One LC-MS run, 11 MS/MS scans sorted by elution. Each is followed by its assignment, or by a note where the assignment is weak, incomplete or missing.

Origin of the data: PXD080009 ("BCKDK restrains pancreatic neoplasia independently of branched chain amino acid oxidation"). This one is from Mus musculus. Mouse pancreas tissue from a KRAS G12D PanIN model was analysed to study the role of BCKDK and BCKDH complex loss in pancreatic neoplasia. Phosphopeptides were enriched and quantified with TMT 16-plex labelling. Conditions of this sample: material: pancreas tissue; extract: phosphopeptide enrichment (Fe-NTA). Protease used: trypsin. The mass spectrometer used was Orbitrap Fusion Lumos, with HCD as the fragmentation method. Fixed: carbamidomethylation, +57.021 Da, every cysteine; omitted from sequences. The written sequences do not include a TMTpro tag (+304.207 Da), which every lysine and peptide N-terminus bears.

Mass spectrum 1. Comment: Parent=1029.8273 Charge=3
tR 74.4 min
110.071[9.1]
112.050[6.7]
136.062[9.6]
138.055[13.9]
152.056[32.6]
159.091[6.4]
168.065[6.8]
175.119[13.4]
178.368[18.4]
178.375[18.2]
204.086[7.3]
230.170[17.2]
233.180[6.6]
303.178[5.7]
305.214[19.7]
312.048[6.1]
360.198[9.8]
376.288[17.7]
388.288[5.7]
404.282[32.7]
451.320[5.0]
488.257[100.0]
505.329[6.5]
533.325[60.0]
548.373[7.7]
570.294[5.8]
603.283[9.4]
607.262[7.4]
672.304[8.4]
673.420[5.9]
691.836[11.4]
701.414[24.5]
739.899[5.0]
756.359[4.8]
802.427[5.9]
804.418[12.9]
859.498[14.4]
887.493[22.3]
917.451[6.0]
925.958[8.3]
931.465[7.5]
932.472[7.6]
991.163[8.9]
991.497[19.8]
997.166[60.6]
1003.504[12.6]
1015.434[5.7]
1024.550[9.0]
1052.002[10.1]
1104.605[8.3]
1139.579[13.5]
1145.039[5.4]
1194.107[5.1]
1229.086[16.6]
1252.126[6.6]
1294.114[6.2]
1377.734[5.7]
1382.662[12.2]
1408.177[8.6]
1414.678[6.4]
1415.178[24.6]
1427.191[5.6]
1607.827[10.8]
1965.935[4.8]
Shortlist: {"VEPAWHDQDETSSVKS(ph)DGAGGAR": "probable, 95%"}
Modifications: phosphorylation on S16
Mass error: +0.3 ppm
Measured neutral mass: 3086.460 Da
Peak labels:
ion	m/z
Imm-H	110.071
Imm-W	159.091
y1+	175.119
y3+	303.178
cleaved tag	305.214
y4+	360.198
a1+	376.288
b1+	404.282
y6+	488.257
a2+	505.329
b2+	533.325
b7++	570.294
y7+	603.283
int PAWHD	607.262
y8-H3PO4+	672.304
a4+	673.420
b9++	691.836
b4+	701.414
y13-H3PO4++	739.899
b10++	756.359
y14-H3PO4++	804.418
a5+	859.498
b5+	887.493
y16-H3PO4++	925.958
parent-H3PO4+++	997.166
b6+	1024.550
y18-H3PO4++	1052.002
y9-H3PO4+	1104.605
b7+	1139.579
y19-H3PO4++	1145.039
b16-H3PO4++	1194.107
y21-H3PO4++	1229.086
y12-H3PO4+	1377.734
b9+	1382.662
y14-H3PO4+	1607.827
y17-H3PO4+	1965.935

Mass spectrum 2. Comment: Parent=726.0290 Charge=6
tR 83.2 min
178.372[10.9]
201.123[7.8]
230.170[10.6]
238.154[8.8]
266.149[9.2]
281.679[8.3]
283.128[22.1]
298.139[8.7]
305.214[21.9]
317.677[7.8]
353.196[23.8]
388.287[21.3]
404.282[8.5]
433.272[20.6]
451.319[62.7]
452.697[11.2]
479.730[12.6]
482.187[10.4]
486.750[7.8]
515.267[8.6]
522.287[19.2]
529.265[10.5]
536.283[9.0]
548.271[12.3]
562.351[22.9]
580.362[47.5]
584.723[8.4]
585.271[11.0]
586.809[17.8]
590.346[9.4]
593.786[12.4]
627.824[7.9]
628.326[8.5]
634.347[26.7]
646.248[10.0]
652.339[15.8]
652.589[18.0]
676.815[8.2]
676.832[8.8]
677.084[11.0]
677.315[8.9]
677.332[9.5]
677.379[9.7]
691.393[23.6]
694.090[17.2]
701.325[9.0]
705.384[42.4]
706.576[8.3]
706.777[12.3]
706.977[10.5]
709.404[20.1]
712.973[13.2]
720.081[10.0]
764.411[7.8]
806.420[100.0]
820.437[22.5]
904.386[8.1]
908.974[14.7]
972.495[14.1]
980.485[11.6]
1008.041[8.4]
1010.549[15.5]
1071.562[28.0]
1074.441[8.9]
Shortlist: {"QSNAS(ph)SDVEVEEKETNVSKEDTDQEEK": "possible, 45%", "QSNASS(ph)DVEVEEKETNVSKEDTDQEEK": "possible, 45%"}
The doubt is over which residue is modified.
Measured neutral mass: 4350.130 Da
Peak labels (best match):
ion	m/z
y2-H2O++	281.679
cleaved tag	305.214
b1+	433.272
y1+	451.319
y2-H2O+	562.351
y2+	580.362
b3+	634.347
int KED	677.379
y3-H2O+	691.393
b4+	705.384
y3+	709.404
int SKED	764.411
y4-NH3+	820.437
y10++	908.974
b7+	1074.441

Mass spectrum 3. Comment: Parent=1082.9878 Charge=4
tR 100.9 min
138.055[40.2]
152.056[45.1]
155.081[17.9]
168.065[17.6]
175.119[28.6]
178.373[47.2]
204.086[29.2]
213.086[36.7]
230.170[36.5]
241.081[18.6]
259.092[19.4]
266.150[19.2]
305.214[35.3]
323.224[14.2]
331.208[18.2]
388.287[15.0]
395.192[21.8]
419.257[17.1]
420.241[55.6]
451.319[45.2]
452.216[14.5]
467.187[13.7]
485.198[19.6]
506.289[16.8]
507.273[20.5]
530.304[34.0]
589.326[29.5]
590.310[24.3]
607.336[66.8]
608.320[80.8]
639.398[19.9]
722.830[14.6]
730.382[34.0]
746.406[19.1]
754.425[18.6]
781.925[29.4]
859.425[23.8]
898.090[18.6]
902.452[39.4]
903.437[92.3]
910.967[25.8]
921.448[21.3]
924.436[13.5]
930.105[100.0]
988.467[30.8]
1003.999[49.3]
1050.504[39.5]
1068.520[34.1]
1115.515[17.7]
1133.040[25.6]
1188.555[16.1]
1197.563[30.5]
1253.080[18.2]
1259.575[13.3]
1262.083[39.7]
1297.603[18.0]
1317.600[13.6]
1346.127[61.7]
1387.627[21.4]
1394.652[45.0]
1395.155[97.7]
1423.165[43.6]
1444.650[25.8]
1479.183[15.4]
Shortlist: {"NSTPS(ph)EPDSGQGPPAEEEEGEEEAAKEEAEAQGVR": "possible, 60%", "NSTPSEPDS(ph)GQGPPAEEEEGEEEAAKEEAEAQGVR": "unlikely, 35%"}
The doubt is over which residue is modified.
Measured neutral mass: 4327.922 Da
Peak labels (best match):
ion	m/z
int GP	155.081
y1+	175.119
int PD	213.086
int EE-H2O	241.081
int EE	259.092
int PPA	266.150
cleaved tag	305.214
y3+	331.208
int PPAE	395.192
b1+	419.257
int PDSGQ	485.198
b2+	506.289
y5+	530.304
b3-H2O+	589.326
b3-NH3+	590.310
b3+	607.336
y7+	730.382
y11++	746.406
y12++	781.925
y8+	859.425
b6-H3PO4+	902.452
y14++	910.967
y23+++	930.105
y9+	988.467
y16++	1003.999
y17++	1068.520
y18++	1133.040
y19-H2O++	1188.555
y19++	1197.563
y20-H2O++	1253.080
y20++	1262.083
y21++	1297.603
y22++	1346.127
y23++	1394.652
y23++ iso1	1395.155
y24++	1423.165

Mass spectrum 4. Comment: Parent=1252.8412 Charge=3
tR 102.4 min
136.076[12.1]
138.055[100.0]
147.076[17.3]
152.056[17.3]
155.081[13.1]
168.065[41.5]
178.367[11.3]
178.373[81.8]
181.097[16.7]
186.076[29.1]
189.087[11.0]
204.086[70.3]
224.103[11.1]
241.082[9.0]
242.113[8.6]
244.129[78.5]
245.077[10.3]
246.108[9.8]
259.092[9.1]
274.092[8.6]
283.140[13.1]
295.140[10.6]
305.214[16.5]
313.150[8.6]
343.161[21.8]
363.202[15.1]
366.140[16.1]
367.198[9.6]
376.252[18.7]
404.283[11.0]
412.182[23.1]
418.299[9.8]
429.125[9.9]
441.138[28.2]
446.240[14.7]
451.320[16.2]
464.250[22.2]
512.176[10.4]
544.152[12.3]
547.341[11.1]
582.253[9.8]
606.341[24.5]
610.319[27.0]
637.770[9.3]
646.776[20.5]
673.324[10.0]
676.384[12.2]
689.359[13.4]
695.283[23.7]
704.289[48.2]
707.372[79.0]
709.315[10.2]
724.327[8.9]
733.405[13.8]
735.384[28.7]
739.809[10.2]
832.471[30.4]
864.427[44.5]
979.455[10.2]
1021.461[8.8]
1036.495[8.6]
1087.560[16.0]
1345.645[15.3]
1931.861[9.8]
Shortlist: {"ATEEEDS(ph)DEDAVLAPSGVTGAGTGDEGDGQAPGST(ph)": "likely, 65%", "ATEEEDS(ph)DEDAVLAPSGVTGAGTGDEGDGQAPGS(ph)T": "unlikely, 20%"}
The doubt is over which residue is modified.
Measured neutral mass: 3755.502 Da
Peak labels (best match):
ion	m/z
y2-H3PO4+	189.087
y3-H3PO4+	246.108
cleaved tag	305.214
y4-H3PO4+	343.161
b1+	376.252
y4+	441.138
y5+	512.176
b3+	606.341
b4+	735.384
b5+	864.427
b6+	979.455

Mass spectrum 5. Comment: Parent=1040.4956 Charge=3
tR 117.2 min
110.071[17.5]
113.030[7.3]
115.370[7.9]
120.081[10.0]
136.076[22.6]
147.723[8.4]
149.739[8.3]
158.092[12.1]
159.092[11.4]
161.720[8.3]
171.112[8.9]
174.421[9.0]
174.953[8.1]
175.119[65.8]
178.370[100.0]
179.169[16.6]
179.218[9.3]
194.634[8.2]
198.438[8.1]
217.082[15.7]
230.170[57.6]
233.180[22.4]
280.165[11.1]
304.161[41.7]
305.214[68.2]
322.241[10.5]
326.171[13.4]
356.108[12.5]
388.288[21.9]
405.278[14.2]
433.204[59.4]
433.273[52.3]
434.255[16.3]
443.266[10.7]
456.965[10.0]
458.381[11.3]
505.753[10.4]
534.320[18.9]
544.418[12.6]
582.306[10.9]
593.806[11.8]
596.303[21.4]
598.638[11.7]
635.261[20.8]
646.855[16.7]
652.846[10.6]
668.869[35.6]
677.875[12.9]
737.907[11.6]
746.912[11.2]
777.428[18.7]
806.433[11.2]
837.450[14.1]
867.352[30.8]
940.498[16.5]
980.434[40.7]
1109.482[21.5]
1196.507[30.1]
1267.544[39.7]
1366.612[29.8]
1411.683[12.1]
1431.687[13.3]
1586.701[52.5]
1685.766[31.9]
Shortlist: {"QTS(ph)KGEDVGYVASEITMSDEER": "confident, 98%"}
Modifications: phosphorylation on S3
Mass error: -0.4 ppm
Measured neutral mass: 3118.465 Da
Peak labels:
ion	m/z
Imm-Y	136.076
y1-NH3+	158.092
int VA	171.112
y1+	175.119
int SE	217.082
y2+	304.161
cleaved tag	305.214
a1+	405.278
y3+	433.204
b1+	433.273
b2+	534.320
y5+	635.261
b7-H3PO4++	668.869
b9-H3PO4++	746.912
y7+	867.352
y8+	980.434
y9+	1109.482
y10+	1196.507
y11+	1267.544
y12+	1366.612
y14+	1586.701
y15+	1685.766

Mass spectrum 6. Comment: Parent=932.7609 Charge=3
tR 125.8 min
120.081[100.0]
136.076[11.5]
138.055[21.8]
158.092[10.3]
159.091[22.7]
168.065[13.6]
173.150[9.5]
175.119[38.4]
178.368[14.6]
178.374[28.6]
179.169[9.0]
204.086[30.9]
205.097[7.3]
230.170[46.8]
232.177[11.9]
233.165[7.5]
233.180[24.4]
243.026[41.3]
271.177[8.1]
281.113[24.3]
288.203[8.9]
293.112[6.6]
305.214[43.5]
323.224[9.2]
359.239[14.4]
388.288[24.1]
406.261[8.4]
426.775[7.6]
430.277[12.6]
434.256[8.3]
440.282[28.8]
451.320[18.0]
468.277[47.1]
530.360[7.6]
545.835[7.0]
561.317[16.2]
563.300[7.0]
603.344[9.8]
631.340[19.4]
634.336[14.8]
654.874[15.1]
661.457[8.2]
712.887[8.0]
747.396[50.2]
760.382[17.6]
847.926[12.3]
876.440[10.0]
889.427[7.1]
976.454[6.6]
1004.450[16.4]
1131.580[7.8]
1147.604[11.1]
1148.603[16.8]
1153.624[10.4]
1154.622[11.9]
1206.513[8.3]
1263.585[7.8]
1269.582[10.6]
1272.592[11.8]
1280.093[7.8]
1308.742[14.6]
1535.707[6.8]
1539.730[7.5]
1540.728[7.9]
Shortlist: {"YYEEDSDS(ph)DKEWMAALR": "likely, 80%", "YYEEDS(ph)DSDKEWMAALR": "unlikely, 15%"}
The doubt is over which residue is modified.
Measured neutral mass: 2795.261 Da
Peak labels (best match):
ion	m/z
Imm-Y	136.076
y1-NH3+	158.092
Imm-W	159.091
y1+	175.119
y2-NH3+	271.177
y2+	288.203
cleaved tag	305.214
y3+	359.239
y4+	430.277
a1+	440.282
b1+	468.277
y5+	561.317
a2+	603.344
b2+	631.340
y8++	654.874
y6+	747.396
b3+	760.382
y12-H3PO4++	847.926
y7+	876.440
b4+	889.427
b11-H3PO4++	976.454
b5+	1004.450
b7+	1206.513
y8+	1308.742

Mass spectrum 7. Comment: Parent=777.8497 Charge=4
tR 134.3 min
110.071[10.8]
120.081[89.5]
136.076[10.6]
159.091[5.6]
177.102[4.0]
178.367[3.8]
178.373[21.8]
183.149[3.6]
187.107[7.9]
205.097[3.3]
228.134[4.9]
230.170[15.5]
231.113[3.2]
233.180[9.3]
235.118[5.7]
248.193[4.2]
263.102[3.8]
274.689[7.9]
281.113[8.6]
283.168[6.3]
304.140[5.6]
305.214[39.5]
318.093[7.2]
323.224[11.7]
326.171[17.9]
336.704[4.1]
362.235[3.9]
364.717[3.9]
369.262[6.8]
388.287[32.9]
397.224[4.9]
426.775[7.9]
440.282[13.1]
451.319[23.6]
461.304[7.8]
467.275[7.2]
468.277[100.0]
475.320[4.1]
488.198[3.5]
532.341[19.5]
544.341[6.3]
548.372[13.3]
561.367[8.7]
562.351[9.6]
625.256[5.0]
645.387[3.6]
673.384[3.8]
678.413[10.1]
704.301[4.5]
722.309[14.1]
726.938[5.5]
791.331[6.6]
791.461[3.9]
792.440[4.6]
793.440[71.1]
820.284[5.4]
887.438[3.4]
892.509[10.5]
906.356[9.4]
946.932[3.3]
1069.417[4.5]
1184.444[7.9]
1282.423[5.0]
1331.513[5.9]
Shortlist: {"YPLDVQKEFDYDS(ph)PHGLDS(ph)D": "probable, 90%", "YPLDVQKEFDY(ph)DSPHGLDS(ph)D": "unlikely, 5%"}
The doubt is over which residue is modified.
Modifications: phosphorylation on S13 and phosphorylation on S19
Mass error: -0.1 ppm
Measured neutral mass: 3107.370 Da
Peak labels (best match):
ion	m/z
Imm-H	110.071
Imm-F	120.081
Imm-Y	136.076
int VQ	228.134
int PH	235.118
int FD	263.102
cleaved tag	305.214
y3-H3PO4+	318.093
int PLD	326.171
a1+	440.282
b1+	468.277
y5-H3PO4+	488.198
int KE-H2O	544.341
int QK	561.367
int KE	562.351
y6-H3PO4+	625.256
b3+	678.413
y7-H3PO4+	722.309
b7++	726.938
b8++	791.461
b4+	793.440
y7+	820.284
b5+	892.509
y11-H3PO4+	1282.423

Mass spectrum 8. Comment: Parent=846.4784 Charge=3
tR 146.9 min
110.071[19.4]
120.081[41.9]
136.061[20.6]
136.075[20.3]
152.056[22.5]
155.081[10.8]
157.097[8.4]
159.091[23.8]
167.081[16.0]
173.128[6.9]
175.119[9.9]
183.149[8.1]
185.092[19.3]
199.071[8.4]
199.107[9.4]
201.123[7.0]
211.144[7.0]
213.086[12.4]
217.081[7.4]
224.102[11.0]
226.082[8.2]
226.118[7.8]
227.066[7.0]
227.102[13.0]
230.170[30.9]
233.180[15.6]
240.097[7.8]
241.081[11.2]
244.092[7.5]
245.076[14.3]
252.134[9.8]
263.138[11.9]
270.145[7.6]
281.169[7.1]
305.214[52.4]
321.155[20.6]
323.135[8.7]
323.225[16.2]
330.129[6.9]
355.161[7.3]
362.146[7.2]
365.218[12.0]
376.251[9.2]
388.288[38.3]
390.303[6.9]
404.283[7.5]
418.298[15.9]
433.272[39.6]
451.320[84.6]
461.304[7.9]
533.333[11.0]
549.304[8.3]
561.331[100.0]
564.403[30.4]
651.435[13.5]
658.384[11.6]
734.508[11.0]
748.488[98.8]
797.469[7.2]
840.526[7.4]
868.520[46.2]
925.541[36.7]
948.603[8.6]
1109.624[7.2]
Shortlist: {"QQPPLGPSS(ph)SLLSLPSLK": "possible, 45%", "QQPPLGPSSS(ph)LLSLPSLK": "possible, 45%"}
The doubt is over which residue is modified.
Measured neutral mass: 2536.413 Da
Peak labels (best match):
ion	m/z
int GP	155.081
int PS-CO	157.097
int PS-H2O	167.081
int SL-CO	173.128
int PL-CO	183.149
int PS	185.092
int SL	201.123
int PL	211.144
int QP	226.118
cleaved tag	305.214
int PPLG	365.218
b1+	433.272
y1+	451.320
a2+	533.333
int PPLGPS	549.304
b2+	561.331
y2+	564.403
y3+	651.435
b3+	658.384
y4+	748.488
a5+	840.526
b5+	868.520
b6+	925.541
y6+	948.603
b8+	1109.624

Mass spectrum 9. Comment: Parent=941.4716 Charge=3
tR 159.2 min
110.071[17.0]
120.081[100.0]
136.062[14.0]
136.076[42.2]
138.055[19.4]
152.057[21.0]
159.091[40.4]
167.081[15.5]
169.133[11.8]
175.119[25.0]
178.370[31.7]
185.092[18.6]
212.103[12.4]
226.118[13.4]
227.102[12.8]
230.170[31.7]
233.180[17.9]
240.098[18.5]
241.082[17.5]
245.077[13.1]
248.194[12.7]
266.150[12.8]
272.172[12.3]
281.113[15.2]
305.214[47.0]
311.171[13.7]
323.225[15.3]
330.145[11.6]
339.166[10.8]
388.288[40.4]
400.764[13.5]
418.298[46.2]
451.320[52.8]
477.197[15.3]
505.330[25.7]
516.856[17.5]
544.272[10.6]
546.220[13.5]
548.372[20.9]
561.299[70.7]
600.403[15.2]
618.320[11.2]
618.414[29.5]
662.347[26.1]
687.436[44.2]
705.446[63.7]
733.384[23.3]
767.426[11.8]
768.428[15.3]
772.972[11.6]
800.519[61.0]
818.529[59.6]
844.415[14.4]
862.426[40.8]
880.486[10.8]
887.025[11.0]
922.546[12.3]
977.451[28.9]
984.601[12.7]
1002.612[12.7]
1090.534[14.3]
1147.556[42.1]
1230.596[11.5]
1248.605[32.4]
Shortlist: {"LSISLPSYES(ph)LTGLDEATPTSTR": "probable, 85%", "LSISLPS(ph)YESLTGLDEATPTSTR": "unlikely, 5%", "LSISLPSY(ph)ESLTGLDEATPTSTR": "unlikely, 5%"}
The doubt is over which residue is modified.
Modifications: phosphorylation on S10
Mass error: -1.0 ppm
Measured neutral mass: 2821.393 Da
Peak labels (best match):
ion	m/z
Imm-Y	136.076
int PS-H2O	167.081
y1+	175.119
int PS	185.092
int DE	245.077
cleaved tag	305.214
b1+	418.298
int PSYE	477.197
b2+	505.330
y5-NH3+	544.272
y5+	561.299
b3-H2O+	600.403
b3+	618.414
y6+	662.347
b4-H2O+	687.436
b4+	705.446
y7+	733.384
b5-H2O+	800.519
b5+	818.529
y8-H2O+	844.415
y8+	862.426
y9+	977.451
b7-H2O+	984.601
b7+	1002.612
y10+	1090.534
y11+	1147.556
y12-H2O+	1230.596
y12+	1248.605

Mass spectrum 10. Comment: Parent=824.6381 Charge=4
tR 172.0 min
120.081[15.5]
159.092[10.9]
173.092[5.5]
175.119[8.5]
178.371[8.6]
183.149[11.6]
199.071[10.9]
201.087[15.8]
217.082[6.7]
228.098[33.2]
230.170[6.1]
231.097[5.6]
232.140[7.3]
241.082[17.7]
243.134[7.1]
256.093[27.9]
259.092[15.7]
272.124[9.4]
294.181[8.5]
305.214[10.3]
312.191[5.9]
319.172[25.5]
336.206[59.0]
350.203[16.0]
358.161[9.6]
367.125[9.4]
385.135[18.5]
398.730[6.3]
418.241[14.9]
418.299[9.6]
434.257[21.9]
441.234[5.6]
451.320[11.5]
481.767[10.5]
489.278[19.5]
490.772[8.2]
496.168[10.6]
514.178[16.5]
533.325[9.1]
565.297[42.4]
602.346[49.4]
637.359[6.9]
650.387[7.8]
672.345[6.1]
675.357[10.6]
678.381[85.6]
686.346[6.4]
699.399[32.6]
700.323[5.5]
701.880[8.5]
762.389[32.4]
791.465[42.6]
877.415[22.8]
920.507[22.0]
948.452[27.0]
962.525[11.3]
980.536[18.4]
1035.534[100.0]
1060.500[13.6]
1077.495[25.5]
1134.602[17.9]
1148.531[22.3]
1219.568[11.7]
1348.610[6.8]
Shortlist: {"LDS(ph)PPPSPITEASEAAEAAEADSWAVSGR": "confident, 99%"}
Modifications: phosphorylation on S3
Mass error: -0.6 ppm
Measured neutral mass: 3294.523 Da
Peak labels:
ion	m/z
Imm-W	159.092
y1+	175.119
y2+	232.140
int EAA	272.124
int PIT-H2O	294.181
cleaved tag	305.214
int PIT	312.191
y3+	319.172
y4+	418.241
b1+	418.299
int PITE	441.234
y5+	489.278
b2+	533.325
b3-H3PO4+	602.346
y6+	675.357
b4-H3PO4+	699.399
b3+	700.323
y7+	762.389
y8+	877.415
y9+	948.452
b7-H3PO4+	980.536
b7-H2O+	1060.500
y10+	1077.495
y11+	1148.531
y12+	1219.568
y13+	1348.610

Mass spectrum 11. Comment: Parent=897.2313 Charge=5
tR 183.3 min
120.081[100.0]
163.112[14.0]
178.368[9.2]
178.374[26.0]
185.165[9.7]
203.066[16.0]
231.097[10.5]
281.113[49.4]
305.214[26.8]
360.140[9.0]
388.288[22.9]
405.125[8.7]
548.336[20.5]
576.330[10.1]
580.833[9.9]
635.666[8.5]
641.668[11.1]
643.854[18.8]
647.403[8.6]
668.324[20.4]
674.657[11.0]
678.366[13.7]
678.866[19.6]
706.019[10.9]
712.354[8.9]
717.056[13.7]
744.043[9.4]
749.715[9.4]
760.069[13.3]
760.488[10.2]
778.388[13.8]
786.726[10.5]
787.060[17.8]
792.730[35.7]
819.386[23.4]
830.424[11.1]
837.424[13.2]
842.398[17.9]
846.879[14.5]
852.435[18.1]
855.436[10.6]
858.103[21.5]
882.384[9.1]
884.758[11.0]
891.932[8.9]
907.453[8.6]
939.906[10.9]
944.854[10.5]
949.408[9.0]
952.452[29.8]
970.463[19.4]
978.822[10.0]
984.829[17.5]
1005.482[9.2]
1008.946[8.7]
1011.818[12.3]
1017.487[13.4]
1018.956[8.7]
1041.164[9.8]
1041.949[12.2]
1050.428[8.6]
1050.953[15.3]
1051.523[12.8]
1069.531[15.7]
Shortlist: {"GEATDLLRGS(ph)SPDVHTLLEITEESDAVLVDKSDS(ph)D": "possible, 40%", "GEATDLLRGSS(ph)PDVHTLLEITEESDAVLVDKSDS(ph)D": "unlikely, 15%", "GEATDLLRGS(ph)S(ph)PDVHTLLEITEESDAVLVDKSDSD": "unlikely, 10%", "GEATDLLRGS(ph)SPDVHTLLEITEES(ph)DAVLVDKSDSD": "unlikely, 5%"}
The doubt is over which residue is modified.
Measured neutral mass: 4481.120 Da
Peak labels (best match):
ion	m/z
y2-H3PO4+	203.066
cleaved tag	305.214
int TEE	360.140
y4-H3PO4+	405.125
b8++	580.833
b10-H3PO4++	643.854
int VDK	647.403
b18+++	749.715
int LVDK	760.488
b5+	778.388
b19+++	792.730
b20+++	830.424
y5-H3PO4+	837.424
b13++	842.398
b14++	891.932
y6-H3PO4+	952.452
b25+++	1017.487
b26+++	1041.164
y6+	1050.428
y7-H3PO4+	1051.523